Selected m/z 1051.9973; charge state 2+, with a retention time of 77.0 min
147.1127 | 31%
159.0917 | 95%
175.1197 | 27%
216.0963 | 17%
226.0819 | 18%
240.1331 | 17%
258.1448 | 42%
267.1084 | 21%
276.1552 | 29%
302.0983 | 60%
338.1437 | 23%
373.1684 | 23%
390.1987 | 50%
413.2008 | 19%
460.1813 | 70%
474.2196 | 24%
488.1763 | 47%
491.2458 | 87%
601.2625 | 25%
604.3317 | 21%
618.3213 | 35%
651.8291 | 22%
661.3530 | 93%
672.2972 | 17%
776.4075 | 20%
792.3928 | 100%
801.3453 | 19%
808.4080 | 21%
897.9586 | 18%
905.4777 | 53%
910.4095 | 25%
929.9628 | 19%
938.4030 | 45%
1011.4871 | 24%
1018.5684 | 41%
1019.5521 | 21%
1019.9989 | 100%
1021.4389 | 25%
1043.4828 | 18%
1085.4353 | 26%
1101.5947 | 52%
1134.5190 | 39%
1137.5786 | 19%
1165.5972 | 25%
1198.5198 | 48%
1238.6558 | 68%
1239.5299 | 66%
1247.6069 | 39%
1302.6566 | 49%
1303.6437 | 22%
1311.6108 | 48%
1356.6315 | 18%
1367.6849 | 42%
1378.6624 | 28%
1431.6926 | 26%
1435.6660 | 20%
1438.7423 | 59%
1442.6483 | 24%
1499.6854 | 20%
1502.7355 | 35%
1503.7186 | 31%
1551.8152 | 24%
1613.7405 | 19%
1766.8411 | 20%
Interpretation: DEGWLAEHM[Oxidation]LIMGLTNEK
Certainty: 0.99
Molecular formula: C91H143N23O30S2; Calculated monoisotopic mass: 2101.9813 Da; Error: -0.6 ppm; Share of listed intensity explained: 80%; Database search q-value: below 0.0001; Taxon: Dreissena polymorpha; Observed mass: 2101.980 Da; Order not fixed by the main ion series: D1-E2
Peak annotations:
147.1127 | 31% "y_1"
159.0917 | 95% "immonium W"
175.1197 | 27% "none"
216.0963 | 17% "internal-TN"
226.0819 | 18% "none"
240.1331 | 17% "none"
258.1448 | 42% "y_2-H2O"
267.1084 | 21% "internal-EH"
276.1552 | 29% "y_2"
302.0983 | 60% "b_3"
338.1437 | 23% "internal-AEH"
373.1684 | 23% "y_3-NH3"
390.1987 | 50% "y_3"
413.2008 | 19% "none"
460.1813 | 70% "a_4"
474.2196 | 24% "y_4-NH3"
488.1763 | 47% "b_4"
491.2458 | 87% "y_4"
601.2625 | 25% "b_5"
604.3317 | 21% "y_5"
618.3213 | 35% "none"
651.8291 | 22% "y_11 2+"
661.3530 | 93% "y_6"
672.2972 | 17% "b_6"
776.4075 | 20% "none"
792.3928 | 100% "y_7"
801.3453 | 19% "b_7"
808.4080 | 21% "y_14 2+"
897.9586 | 18% "y_16-CH4SO 2+"
905.4777 | 53% "y_8"
910.4095 | 25% "a_8"
929.9628 | 19% "y_16 2+"
938.4030 | 45% "b_8"
1011.4871 | 24% "none"
1018.5684 | 41% "y_9"
1019.5521 | 21% "none"
1019.9989 | 100% "p-CH4SO 2+"
1021.4389 | 25% "b_9-CH4SO"
1043.4828 | 18% "p-NH3 2+"
1085.4353 | 26% "b_9"
1101.5947 | 52% "y_10-CH4SO"
1134.5190 | 39% "b_10-CH4SO"
1137.5786 | 19% "none"
1165.5972 | 25% "y_10"
1198.5198 | 48% "b_10"
1238.6558 | 68% "y_11-CH4SO"
1239.5299 | 66% "none"
1247.6069 | 39% "b_11-CH4SO"
1302.6566 | 49% "y_11"
1303.6437 | 22% "none"
1311.6108 | 48% "b_11"
1356.6315 | 18% "none"
1367.6849 | 42% "none"
1378.6624 | 28% "none"
1431.6926 | 26% "y_12"
1435.6660 | 20% "b_13-CH4SO"
1438.7423 | 59% "y_13-CH4SO"
1442.6483 | 24% "b_12"
1499.6854 | 20% "none"
1502.7355 | 35% "y_13"
1503.7186 | 31% "none"
1551.8152 | 24% "y_14-CH4SO"
1613.7405 | 19% "none"
1766.8411 | 20% "none"

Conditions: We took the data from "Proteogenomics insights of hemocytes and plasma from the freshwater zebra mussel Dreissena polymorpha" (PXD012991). Sample organism: Dreissena polymorpha. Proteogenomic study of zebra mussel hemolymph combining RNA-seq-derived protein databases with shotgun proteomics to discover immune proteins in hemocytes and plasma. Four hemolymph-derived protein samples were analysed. Enzyme used for proteolysis: trypsin. Data were collected on Q Exactive.